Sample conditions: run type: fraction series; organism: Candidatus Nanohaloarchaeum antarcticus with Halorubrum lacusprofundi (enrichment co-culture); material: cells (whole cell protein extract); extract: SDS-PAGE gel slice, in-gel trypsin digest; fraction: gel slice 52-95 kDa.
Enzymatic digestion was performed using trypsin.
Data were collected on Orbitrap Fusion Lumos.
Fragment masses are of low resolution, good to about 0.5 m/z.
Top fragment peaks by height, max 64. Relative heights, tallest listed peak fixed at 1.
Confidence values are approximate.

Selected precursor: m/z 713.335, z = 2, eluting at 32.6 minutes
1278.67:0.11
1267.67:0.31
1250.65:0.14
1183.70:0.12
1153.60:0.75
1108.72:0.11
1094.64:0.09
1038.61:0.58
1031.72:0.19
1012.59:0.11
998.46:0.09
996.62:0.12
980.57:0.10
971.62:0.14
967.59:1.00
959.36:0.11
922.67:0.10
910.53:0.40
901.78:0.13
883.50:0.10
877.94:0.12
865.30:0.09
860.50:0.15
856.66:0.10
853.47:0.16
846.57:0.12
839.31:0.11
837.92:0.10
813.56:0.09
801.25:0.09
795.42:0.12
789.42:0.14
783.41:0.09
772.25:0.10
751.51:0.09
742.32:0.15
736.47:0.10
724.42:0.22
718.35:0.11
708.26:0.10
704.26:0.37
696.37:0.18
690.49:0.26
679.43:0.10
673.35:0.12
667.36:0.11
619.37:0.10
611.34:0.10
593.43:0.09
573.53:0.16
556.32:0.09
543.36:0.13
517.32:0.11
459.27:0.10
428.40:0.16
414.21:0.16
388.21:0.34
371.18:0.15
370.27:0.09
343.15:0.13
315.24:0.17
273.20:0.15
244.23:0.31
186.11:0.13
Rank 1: (+57.02)-TNDAGGYFDLAPK (confidence 50%)
Neutral mass: 1424.655 Da
Annotation: 967.59 y9 | 1153.60 y11 | 1038.61 y10 | 910.53 y8 | 704.26 precursor-18(2+) | 388.21 b3 | 244.23 y2 | 1267.67 y12 | 690.49 y6 | 315.24 y3 | 428.40 y4 | 853.47 y7 | 371.18 b3-17 | 273.20 b2 | 1250.65 y12-17 | 543.36 y5 | 718.35 b7-18 | 736.47 b7 | 459.27 b4 | 883.50 b8 | 556.32 b6-17 | 370.27 b3-18 | 998.46 b9